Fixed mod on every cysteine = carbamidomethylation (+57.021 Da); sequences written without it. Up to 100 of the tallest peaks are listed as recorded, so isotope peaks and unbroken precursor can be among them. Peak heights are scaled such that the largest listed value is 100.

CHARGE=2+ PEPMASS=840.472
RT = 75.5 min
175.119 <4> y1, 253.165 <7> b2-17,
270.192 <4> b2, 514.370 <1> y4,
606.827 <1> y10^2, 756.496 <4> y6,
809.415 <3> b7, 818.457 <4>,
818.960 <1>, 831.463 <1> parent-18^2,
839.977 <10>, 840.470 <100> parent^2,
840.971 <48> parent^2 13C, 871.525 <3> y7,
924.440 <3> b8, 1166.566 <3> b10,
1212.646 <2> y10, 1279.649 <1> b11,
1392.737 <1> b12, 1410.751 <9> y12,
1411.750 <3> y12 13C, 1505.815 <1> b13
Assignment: LRPTPEDN[Deamidated]LEIILR [99%]
Modified residues: deamidation on N8; Chemical formula: C74H126N20O24; Theoretical neutral mass: 1678.9254 Da; Intensity explained: 93%; Bond coverage: 8 of 13; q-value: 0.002; Residues the ladder does not order: L1-R2, P3-T4, P5-D7, L9-E10

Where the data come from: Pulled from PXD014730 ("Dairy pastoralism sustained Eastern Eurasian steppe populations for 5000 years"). Protease for the digest: trypsin. Data acquired on Q Exactive.